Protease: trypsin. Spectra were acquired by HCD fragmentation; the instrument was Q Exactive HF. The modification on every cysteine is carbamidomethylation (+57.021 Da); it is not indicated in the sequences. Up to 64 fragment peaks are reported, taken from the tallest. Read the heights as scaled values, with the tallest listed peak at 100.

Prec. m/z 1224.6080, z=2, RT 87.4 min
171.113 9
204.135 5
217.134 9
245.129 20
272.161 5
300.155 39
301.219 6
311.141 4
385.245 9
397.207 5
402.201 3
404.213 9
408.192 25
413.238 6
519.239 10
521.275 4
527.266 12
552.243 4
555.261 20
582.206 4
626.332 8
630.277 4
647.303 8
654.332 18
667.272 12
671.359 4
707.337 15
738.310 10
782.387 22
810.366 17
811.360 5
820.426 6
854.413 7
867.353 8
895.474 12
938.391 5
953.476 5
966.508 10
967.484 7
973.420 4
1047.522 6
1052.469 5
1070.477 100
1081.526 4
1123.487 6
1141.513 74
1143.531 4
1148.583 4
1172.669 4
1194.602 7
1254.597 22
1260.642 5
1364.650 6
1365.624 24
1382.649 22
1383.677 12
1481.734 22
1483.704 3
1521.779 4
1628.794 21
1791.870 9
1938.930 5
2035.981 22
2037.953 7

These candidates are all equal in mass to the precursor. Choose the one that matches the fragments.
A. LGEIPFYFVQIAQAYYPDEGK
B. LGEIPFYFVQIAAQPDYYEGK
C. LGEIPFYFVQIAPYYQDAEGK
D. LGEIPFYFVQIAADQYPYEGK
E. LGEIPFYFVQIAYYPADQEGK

Result: C, LGEIPFYFVQIAPYYQDAEGK. Number of matched b and y ions: 16 for A, 16 for B, 21 for C, 16 for D and 17 for E.

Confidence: almost certain
Annotated peaks:
mz,ion
171.11,b_2
204.14,y_2
217.13,PF-CO internal
245.13,PF internal
272.16,a_3
300.16,b_3
311.14,FY internal
385.25,a_4
397.21,GEIP internal
404.21,y_4
408.19,PFY internal
413.24,b_4
519.24,y_5
521.28,IPFY internal
552.24,PYYQ internal
555.26,PFYF internal
630.28,y_6-NH3
647.30,y_6
654.33,PFYFV internal
667.27,PYYQD internal
738.31,PYYQDA internal
782.39,PFYFVQ internal
810.37,y_7
820.43,b_7
967.48,b_8
973.42,y_8
1052.47,y_9-H2O
1070.48,y_9
1123.49,y_10-H2O
1141.51,y_10
1194.60,b_10
1254.60,y_11
1364.65,y_12-H2O
1365.62,y_12-NH3
1382.65,y_12
1481.73,y_13
1628.79,y_14
1791.87,y_15
1938.93,y_16
2035.98,y_17